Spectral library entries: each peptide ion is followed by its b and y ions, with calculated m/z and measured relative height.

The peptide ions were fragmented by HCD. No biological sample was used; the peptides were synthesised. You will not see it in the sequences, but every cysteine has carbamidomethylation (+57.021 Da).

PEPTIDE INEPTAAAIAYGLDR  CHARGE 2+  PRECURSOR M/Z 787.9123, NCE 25
- 175.119[6%] y1
- 228.134[60%] b2
- 290.146[5%] y2
- 357.177[69%] b3
- 403.230[3%] y3
- 439.740[1%] y8(2+)
- 454.230[2%] b4
- 460.251[26%] y4
- 555.277[3%] b5
- 561.301[1%] y11(2+)
- 609.828[100%] y12(2+)
- 623.315[27%] y5
- 626.314[13%] b6
- 674.349[25%] y13(2+)
- 694.352[54%] y6
- 697.352[13%] b7
- 731.370[6%] y14(2+)
- 768.389[11%] b8
- 807.436[34%] y7
- 878.473[48%] y8
- 881.473[8%] b9
- 949.510[39%] y9
- 952.510[4%] b10
- 1020.547[15%] y10
- 1115.573[2%] b11
- 1121.595[11%] y11
- 1172.595[1%] b12
- 1218.648[90%] y12
- 1285.679[1%] b13
- 1347.690[13%] y13
- 1461.733[2%] y14

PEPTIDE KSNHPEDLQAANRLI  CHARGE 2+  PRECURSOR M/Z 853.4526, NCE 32
- 467.236[83%] b4
- 515.330[6%] y4
- 586.367[7%] y5
- 620.338[8%] y11(2+)
- 657.404[11%] y6
- 688.868[20%] y12(2+)
- 693.331[5%] b6
- 731.363[15%] b13(2+)
- 745.889[12%] y13(2+)
- 785.463[12%] y7
- 787.905[8%] b14(2+)
- 789.405[24%] y14(2+)
- 808.358[13%] b7
- 898.547[34%] y8
- 1013.574[11%] y9
- 1049.501[4%] b9
- 1142.616[10%] y10
- 1239.669[100%] y11
- 1376.728[6%] y12

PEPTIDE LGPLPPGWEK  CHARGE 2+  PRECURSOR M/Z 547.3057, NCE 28
- 147.113[22%] y1
- 171.113[5%] b2
- 268.166[59%] b3
- 276.155[7%] y2
- 381.250[3%] b4
- 413.727[12%] y7(2+)
- 462.235[4%] y3
- 478.302[28%] b5
- 616.309[100%] y5
- 632.377[3%] b7
- 818.456[7%] b8
- 826.446[48%] y7
- 947.499[8%] b9

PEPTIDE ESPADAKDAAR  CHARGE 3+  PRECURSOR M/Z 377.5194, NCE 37
- 175.119[49%] y1
- 217.082[1%] b2
- 246.156[11%] y2
- 280.661[11%] y5(2+)
- 316.180[24%] y6(2+)
- 317.193[73%] y3
- 373.693[13%] y7(2+)
- 409.212[16%] y8(2+)
- 432.220[100%] y4
- 457.738[5%] y9(2+)
- 560.315[27%] y5
- 631.352[36%] y6
- 746.379[27%] y7
- 817.416[21%] y8

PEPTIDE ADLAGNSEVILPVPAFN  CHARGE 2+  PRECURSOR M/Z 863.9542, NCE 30
- 133.061[7%] y1
- 280.129[35%] y2
- 300.155[5%] b3
- 351.166[3%] y3
- 371.193[2%] b4
- 428.214[1%] b5
- 448.219[100%] y4
- 542.257[3%] b6
- 547.287[3%] y5
- 629.289[3%] b7
- 644.340[14%] y6
- 757.424[11%] y7
- 758.332[3%] b8
- 857.400[11%] b9
- 970.484[9%] b10
- 1083.568[7%] b11
- 1180.621[1%] b12
- 1279.689[2%] b13
- 1447.779[1%] b15

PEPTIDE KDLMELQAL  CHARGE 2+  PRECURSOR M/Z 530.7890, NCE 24
- 132.102[44%] y1
- 203.139[61%] y2
- 331.198[10%] y3
- 357.213[7%] b3
- 365.694[7%] b6(2+)
- 429.723[29%] b7(2+)
- 444.282[7%] y4
- 465.242[31%] b8(2+)
- 488.254[12%] b4
- 573.324[3%] y5
- 617.296[37%] b5
- 704.365[3%] y6
- 730.380[36%] b6
- 858.439[100%] b7
- 929.476[72%] b8

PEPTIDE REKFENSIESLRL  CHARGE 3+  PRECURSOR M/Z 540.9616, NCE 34
- 132.102[4%] y1
- 281.161[2%] b4(2+)
- 286.151[9%] b2
- 288.203[4%] y2
- 345.682[9%] b5(2+)
- 401.287[4%] y3
- 402.704[6%] b6(2+)
- 414.246[6%] b3
- 446.220[9%] b7(2+)
- 488.319[35%] y4
- 502.762[2%] b8(2+)
- 561.314[5%] b4
- 567.283[1%] b9(2+)
- 617.362[100%] y5
- 690.357[15%] b5
- 730.446[26%] y6
- 804.400[7%] b6
- 817.478[22%] y7
- 891.432[5%] b7
- 931.521[9%] y8

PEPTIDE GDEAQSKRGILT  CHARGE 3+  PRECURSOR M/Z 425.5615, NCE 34
- 120.066[100%] y1
- 173.056[82%] b2
- 233.150[23%] y2
- 302.098[16%] b3
- 344.229[2%] y6(2+)
- 373.135[4%] b4
- 387.745[8%] y7(2+)
- 436.715[2%] b8(2+)
- 451.775[11%] y8(2+)
- 465.225[1%] b9(2+)
- 487.293[49%] y9(2+)
- 521.767[1%] b10(2+)
- 551.814[22%] y10(2+)
- 559.356[9%] y5
- 609.328[4%] y11(2+)
- 687.451[8%] y6
- 774.483[36%] y7
- 902.542[9%] y8
- 929.444[1%] b9
- 973.579[2%] y9
- 1042.528[1%] b10